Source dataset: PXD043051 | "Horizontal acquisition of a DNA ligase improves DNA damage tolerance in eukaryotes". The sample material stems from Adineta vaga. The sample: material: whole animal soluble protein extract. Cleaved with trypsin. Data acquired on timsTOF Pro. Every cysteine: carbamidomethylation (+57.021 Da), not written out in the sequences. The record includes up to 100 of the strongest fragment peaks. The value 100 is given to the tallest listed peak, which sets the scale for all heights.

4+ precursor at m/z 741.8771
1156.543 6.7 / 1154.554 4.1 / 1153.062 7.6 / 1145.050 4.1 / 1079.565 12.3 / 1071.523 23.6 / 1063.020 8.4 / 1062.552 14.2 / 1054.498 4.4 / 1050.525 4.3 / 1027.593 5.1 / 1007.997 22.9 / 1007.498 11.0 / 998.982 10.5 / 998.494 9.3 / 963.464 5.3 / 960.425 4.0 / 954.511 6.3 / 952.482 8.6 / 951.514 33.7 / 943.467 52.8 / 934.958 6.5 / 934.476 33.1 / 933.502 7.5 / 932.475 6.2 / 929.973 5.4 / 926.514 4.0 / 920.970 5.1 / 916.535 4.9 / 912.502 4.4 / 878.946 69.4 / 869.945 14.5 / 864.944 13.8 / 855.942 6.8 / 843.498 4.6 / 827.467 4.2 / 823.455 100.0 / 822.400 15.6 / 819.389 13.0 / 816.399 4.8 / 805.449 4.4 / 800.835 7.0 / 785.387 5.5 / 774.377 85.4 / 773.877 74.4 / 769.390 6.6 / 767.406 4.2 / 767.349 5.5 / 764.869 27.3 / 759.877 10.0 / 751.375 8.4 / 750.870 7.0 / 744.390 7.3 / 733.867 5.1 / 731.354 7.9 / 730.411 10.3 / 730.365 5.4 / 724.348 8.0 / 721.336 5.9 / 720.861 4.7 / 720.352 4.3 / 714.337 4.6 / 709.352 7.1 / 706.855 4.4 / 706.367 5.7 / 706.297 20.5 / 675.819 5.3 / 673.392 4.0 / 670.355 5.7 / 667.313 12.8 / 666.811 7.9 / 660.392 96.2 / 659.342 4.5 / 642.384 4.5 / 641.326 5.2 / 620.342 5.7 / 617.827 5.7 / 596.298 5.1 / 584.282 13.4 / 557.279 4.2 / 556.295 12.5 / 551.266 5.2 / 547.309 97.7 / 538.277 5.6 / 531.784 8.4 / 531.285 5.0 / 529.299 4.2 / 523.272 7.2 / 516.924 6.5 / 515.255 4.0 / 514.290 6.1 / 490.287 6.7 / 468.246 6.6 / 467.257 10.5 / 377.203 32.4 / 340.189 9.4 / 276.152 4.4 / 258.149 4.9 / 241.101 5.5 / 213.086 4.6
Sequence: EGLFHFDNSFRPVPLQ(deam)QQYIGITEK
Conf.: 0.98
Modified residues: deamidation on Q16; Error: -0.8 ppm; Backbone bonds with an ion: 16 of 24; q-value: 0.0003
Fragment matches:
mz,ion
823.455,y7
547.309,y5
660.392,y6
774.377,b13(2+) M+1
773.877,b13(2+)
878.946,b15(2+)
943.467,b16(2+)
951.514,y8
377.203,y3
764.869,b13-H2O(2+)
1071.523,b18(2+)
1007.997,b17(2+) M+1
822.400,b14(2+)
869.945,b15-H2O(2+)
1062.552,y9-NH3
584.282,b5
667.313,b11-H2O(2+) M+1
1079.565,y9
1007.498,b17(2+)
467.257,y8-H2O(2+)
998.982,b17-NH3(2+)
340.189,int PLQ(deam)
998.494,b17-H2O(2+)
531.784,y9-NH3(2+)
1063.020,b18-NH3(2+)
724.348,b12(2+)
731.354,b6
666.811,b11-H2O(2+)
1153.062,b19(2+)
933.502,y8-H2O
490.287,y4
468.246,int PLQ(deam)Q
934.958,b16-NH3(2+)
675.819,b11(2+)
596.298,y10-NH3(2+)
531.285,y9-H2O(2+)
642.384,y6-H2O
276.152,y2
805.449,y7-H2O
529.299,y5-H2O
960.425,b8